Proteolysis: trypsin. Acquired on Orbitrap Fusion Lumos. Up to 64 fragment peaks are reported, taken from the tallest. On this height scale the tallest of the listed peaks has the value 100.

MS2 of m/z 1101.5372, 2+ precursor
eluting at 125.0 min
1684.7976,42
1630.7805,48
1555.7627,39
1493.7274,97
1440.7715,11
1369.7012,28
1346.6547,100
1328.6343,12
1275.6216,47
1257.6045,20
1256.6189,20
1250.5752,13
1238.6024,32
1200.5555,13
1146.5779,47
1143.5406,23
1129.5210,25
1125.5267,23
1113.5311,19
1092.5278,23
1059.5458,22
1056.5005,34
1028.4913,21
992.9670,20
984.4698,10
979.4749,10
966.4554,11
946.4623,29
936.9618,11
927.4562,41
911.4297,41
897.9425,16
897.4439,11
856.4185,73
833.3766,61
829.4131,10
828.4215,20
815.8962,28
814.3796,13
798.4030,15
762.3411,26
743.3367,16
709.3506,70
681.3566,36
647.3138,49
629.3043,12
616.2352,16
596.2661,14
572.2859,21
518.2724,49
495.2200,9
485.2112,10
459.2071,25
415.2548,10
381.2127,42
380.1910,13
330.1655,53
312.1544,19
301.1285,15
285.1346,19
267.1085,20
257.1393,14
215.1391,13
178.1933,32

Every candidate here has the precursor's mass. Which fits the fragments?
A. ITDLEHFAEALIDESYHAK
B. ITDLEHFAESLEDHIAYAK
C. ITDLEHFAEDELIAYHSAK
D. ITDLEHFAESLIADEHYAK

The answer is D. Matched fragment ions of the b and y series: 18 for A, 22 for B, 16 for C and 28 for D.

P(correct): 0.99
Marked peaks:
215.14	b2
257.14	internal-HF-CO
267.11	internal-EH
285.13	internal-HF
301.13	internal-HY
312.15	b3-H2O
330.17	b3
380.19	internal-LEH
381.21	y3
459.21	internal-TDLE
485.21	internal-EHFA
495.22	internal-DLEH
518.27	y4
629.30	y5-H2O
647.31	y5
681.36	a6
709.35	b6
762.34	y6
815.90	y14^2
828.42	a7
833.38	y7
856.42	b7
911.43	b16^2
927.46	b8
936.96	y16^2
946.46	y8
992.97	b17^2
1028.49	b18^2
1056.50	b9
1059.55	y9
1092.53	precursor-H2O^2
1125.53	b10-H2O
1143.54	b10
1146.58	y10
1238.60	b11-H2O
1256.62	b11
1257.60	y11-H2O
1275.62	y11
1346.65	y12
1369.70	b12
1493.73	y13
1555.76	b14
1630.78	y14
1684.80	b15